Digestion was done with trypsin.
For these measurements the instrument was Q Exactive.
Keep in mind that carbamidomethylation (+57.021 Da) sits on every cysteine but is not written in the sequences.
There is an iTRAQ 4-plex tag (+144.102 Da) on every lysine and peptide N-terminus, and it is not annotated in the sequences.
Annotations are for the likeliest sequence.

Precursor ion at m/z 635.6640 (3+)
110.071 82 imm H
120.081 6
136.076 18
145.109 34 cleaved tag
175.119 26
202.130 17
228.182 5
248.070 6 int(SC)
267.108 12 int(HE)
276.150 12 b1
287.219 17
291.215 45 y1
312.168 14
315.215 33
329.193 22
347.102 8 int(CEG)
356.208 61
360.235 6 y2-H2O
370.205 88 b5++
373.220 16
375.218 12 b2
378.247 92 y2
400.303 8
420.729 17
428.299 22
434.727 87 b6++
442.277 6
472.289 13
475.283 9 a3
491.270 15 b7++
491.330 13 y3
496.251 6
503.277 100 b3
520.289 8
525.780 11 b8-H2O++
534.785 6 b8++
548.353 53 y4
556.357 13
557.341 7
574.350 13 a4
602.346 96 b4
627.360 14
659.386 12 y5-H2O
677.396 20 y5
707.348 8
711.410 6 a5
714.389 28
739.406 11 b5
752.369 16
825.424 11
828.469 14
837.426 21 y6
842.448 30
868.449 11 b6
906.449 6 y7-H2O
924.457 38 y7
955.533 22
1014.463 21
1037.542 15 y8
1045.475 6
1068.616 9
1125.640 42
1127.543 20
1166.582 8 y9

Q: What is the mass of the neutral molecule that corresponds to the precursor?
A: M = (m/z − 1.00728) × 3 = 1903.970 Da.

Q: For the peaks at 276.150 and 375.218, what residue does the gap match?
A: The spacing comes out at 99.068. That corresponds to valine (V), residue mass 99.068.

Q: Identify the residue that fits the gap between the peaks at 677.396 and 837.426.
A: A difference of 160.030 is observed; it matches cysteine (C) with carbamidomethylation, residue mass 160.031.

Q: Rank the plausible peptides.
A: MVQVHELSCEGISK [99%]

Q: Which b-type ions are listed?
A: b1, b2, b3, b4, b5, b6, b7 and b8.

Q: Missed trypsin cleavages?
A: None present.